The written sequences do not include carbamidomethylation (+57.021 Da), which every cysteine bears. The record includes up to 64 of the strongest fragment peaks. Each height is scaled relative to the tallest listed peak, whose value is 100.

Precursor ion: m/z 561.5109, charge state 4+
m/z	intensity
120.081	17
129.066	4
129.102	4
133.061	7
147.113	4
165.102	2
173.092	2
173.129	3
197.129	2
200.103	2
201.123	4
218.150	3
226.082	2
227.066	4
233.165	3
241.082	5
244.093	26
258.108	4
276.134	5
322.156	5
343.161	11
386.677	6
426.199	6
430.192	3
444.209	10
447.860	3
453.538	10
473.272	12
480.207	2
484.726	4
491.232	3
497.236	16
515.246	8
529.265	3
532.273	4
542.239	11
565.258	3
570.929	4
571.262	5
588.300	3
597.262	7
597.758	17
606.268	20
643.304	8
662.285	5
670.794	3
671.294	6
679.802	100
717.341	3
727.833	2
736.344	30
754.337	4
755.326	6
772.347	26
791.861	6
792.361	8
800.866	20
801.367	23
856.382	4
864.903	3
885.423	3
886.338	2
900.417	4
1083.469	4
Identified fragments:
mz,ion
147.113,y1+
218.150,y2+
473.272,y5+
588.300,y6+
717.341,y7+
484.726,y9++
1083.469,y10+
542.239,y10++
606.268,y11++
679.802,y12++
453.538,y12+++
736.344,y13++
491.232,y13+++
800.866,y14++
864.903,y15++
900.417,y16++
244.093,b2+
343.161,b3+
444.209,b4+
515.246,b5+
643.304,b6+
772.347,b7+
129.102,y1-H2O+
201.123,y2-NH3+
597.262,y11-H2O++
597.758,y11-NH3++
670.794,y12-H2O++
671.294,y12-NH3++
727.833,y13-NH3++
791.861,y14-H2O++
856.382,y15-NH3++
226.082,b2-H2O+
227.066,b2-NH3+
426.199,b4-H2O+
497.236,b5-H2O+
754.337,b7-H2O+
755.326,b7-NH3+
173.092,internal TA
200.103,internal AQ
258.108,internal QE
276.134,internal FQ
430.192,internal TAQE
120.081,imm. F
792.361,y14-H2O++ 13C
801.367,y14++ 13C
First choice: DQVTAQEIFQDNHEDGPTAK
Confidence: very strong, 99%
From protein: X-ray repair cross-complementing protein 5 (XRCC5, P13010)
Location: 546-565
Protein's organism: Homo sapiens
Observed mass: 2242.014 Da
Residues the ladder does not order: D1-Q2, N12-H13, G16-T18

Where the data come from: Organism(s): Homo sapiens. enzyme=trypsin. The fragmentation method was HCD.